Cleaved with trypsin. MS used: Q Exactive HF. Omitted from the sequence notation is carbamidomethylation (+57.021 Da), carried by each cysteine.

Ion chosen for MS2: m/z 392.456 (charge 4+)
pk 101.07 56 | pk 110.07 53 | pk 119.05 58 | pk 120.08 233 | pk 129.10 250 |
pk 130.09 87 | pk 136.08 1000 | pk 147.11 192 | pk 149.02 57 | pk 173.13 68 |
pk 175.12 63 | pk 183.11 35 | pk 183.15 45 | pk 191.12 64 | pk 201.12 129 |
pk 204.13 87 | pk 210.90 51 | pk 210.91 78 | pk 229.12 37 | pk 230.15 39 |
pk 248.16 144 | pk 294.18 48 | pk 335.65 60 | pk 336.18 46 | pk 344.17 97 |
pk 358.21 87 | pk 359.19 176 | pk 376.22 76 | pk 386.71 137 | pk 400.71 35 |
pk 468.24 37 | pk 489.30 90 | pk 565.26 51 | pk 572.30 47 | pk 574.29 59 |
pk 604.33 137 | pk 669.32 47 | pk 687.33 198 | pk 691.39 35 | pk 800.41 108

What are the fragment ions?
[(136.08, "immonium Y"), (129.10, "b2^2"), (687.33, "b6"), (147.11, "y1"), (359.19, "y3-NH3"), (248.16, "y2"), (604.33, "y5"), (201.12, "int. DL-CO"), (800.41, "b7"), (344.17, "b6^2"), (489.30, "y4"), (358.21, "y3-H2O"), (130.09, "y1-NH3"), (376.22, "y3"), (335.65, "b6-NH3^2"), (101.07, "immonium Q"), (572.30, "b5"), (669.32, "b6-H2O"), (230.15, "y2-H2O"), (229.12, "int. DL"), (400.71, "b7^2")]

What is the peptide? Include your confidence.
KKAEDDLYDLQTK (0.99)

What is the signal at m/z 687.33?
Peak m/z 687.33 -> b6: the first 6 residues (KKAEDD), charge 1+.